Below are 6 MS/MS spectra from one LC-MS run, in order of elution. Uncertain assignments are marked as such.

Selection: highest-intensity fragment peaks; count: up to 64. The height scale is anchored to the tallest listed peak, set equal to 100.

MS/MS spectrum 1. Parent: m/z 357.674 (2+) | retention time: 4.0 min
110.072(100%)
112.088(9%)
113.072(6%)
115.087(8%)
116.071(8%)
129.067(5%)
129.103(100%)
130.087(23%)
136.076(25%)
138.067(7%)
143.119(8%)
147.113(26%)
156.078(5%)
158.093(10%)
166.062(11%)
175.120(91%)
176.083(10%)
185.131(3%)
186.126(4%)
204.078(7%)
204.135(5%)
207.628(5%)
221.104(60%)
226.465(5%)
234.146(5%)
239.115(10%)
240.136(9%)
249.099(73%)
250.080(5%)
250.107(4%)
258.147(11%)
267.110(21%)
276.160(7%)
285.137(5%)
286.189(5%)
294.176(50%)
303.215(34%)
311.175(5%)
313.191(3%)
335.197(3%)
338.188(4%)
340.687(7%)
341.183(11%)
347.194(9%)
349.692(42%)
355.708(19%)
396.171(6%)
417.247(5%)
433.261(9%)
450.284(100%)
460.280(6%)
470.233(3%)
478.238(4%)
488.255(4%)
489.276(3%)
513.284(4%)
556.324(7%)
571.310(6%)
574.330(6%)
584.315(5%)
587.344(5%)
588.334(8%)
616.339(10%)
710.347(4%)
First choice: not identified

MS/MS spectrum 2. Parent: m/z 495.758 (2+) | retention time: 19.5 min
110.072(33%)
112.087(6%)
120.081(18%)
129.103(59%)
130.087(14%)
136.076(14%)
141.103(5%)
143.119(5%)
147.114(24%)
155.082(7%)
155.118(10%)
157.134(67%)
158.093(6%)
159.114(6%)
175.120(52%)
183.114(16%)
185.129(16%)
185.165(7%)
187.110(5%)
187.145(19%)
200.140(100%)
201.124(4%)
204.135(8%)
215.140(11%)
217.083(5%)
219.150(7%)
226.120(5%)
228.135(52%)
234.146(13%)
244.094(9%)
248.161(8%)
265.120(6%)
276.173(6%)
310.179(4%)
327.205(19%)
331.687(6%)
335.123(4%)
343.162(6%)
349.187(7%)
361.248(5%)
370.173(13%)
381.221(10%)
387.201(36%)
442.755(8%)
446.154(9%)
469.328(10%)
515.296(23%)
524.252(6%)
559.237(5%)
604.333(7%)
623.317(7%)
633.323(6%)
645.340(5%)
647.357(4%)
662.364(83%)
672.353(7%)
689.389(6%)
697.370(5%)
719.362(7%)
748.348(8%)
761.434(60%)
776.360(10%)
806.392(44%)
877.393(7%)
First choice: ALSDDQLTK (fairly high)
Intensity explained: 24%
Order not fixed by the main ion series: A1-L2, D5-Q6
Annotated peaks:
129.103  y1-H2O
130.087  y1-NH3
147.114  y1
157.134  a2
185.129  b2
248.161  y2
361.248  y3
604.333  y5
719.362  y6
806.392  y7

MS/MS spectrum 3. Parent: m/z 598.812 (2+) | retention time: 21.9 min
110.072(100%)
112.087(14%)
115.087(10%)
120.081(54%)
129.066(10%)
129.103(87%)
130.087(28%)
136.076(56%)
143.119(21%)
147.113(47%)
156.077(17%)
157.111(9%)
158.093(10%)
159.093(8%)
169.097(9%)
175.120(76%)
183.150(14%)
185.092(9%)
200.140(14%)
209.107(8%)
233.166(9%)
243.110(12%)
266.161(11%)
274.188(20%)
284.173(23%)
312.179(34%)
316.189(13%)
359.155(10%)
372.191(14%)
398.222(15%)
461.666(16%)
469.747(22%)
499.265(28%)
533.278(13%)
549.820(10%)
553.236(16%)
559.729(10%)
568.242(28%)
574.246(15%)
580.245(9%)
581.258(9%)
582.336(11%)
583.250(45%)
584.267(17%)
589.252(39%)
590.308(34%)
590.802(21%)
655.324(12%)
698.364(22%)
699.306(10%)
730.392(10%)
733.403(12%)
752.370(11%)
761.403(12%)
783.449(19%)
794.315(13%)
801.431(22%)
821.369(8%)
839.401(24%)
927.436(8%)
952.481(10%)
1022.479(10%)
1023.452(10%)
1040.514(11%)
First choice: RINDVYFNR (medium)
Annotated peaks:
112.087  Imm-R-NH3
120.081  Imm-F
136.076  Imm-Y
158.093  y1-NH3
175.120  y1
499.265  b4
698.364  y5
733.403  a6
761.403  b6
927.436  y7
1040.514  y8

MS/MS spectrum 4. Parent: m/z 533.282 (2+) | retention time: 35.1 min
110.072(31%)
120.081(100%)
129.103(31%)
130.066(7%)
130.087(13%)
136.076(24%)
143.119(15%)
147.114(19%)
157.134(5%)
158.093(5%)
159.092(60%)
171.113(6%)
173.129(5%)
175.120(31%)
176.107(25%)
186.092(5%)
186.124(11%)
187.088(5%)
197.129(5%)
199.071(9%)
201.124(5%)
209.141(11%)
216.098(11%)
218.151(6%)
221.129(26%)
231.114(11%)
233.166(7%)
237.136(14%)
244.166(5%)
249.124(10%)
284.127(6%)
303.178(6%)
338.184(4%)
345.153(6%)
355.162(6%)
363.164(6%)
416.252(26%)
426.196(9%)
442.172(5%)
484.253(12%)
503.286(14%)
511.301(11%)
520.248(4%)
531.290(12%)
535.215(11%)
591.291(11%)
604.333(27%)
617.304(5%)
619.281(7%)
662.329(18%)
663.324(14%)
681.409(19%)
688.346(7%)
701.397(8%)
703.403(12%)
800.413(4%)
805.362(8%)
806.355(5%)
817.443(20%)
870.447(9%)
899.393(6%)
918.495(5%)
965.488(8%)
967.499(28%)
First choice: FTGGISEGIGK (fairly high)
Intensity explained: 33%
Order not fixed by the main ion series: I5-S6, E7-G10
Annotated peaks:
120.081  Imm-F
129.103  y1-H2O
130.087  y1-NH3
147.114  y1
186.124  y2-H2O
216.098  TGG internal
221.129  a2
231.114  b2-H2O
249.124  b2
363.164  b4
503.286  y5
703.403  y7
800.413  y9-NH3
817.443  y9
918.495  y10

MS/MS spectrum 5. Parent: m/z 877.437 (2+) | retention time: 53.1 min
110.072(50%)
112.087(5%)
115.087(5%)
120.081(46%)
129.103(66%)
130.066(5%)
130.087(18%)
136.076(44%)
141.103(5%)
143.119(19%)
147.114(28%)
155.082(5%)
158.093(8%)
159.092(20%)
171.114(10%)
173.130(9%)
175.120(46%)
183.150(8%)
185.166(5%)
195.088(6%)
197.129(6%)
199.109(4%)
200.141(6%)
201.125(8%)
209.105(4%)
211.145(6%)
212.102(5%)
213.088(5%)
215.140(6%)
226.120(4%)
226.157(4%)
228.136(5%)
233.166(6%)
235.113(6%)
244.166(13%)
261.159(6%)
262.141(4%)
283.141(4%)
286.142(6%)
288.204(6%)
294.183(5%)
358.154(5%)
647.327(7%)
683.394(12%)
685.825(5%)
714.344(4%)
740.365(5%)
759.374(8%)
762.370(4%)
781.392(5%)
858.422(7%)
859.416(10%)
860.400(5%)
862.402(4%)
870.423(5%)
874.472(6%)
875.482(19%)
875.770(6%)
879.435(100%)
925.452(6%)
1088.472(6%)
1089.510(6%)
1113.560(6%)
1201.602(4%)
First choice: no reliable match

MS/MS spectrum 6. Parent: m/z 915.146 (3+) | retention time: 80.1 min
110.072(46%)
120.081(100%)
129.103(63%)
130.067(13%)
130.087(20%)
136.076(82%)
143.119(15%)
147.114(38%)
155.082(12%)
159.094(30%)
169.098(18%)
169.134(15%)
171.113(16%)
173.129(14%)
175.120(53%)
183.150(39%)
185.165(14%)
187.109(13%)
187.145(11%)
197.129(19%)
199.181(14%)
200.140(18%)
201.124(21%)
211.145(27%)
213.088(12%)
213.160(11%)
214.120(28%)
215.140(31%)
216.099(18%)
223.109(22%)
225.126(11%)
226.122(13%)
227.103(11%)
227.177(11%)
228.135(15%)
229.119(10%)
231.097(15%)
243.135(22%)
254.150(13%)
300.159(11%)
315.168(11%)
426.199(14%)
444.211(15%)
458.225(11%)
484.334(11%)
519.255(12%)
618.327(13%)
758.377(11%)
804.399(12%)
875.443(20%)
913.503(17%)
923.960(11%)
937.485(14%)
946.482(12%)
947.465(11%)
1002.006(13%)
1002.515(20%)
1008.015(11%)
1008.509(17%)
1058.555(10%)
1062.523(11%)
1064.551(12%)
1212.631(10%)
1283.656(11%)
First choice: no peptide assigned

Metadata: Enzymatic digestion was performed using trypsin. Acquired with HCD fragmentation.